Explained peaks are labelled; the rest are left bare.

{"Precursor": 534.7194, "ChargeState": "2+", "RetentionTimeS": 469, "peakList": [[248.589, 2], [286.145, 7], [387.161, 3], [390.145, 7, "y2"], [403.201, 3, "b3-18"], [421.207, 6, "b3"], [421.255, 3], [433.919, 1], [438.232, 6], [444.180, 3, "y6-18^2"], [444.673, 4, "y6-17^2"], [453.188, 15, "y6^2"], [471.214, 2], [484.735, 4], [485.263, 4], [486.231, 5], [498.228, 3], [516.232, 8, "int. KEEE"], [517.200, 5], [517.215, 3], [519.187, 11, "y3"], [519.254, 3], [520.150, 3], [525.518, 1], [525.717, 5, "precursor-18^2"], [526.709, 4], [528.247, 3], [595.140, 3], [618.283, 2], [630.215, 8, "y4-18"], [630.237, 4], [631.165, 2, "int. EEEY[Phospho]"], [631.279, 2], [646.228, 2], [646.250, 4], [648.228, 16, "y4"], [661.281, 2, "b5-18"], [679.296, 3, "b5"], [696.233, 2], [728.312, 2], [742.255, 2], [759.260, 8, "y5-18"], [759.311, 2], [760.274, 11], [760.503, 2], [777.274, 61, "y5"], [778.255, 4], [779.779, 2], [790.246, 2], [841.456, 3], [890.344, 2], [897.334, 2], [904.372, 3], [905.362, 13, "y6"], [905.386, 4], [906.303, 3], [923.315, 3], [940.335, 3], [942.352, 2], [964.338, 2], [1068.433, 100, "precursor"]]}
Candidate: YKEEEY[Phospho]K - confident, 99%
PTMs: phosphorylation on Y6
Theoretical neutral mass: 1067.4213 Da
Error: +2.8 ppm
Explained intensity: 67%
Cleavages seen: 5 of 6
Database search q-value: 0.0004
Protein match: Histone-lysine N-methyltransferase MECOM (MECOM, Q03112)
Location: 1126-1132
Protein's organism: Homo sapiens

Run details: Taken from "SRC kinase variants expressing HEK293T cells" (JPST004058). Sample organism: Homo sapiens. The sample: strain: HEK293T; material: cell lysate; extract: TiO2 phosphopeptide enrichment. Enzyme: trypsin.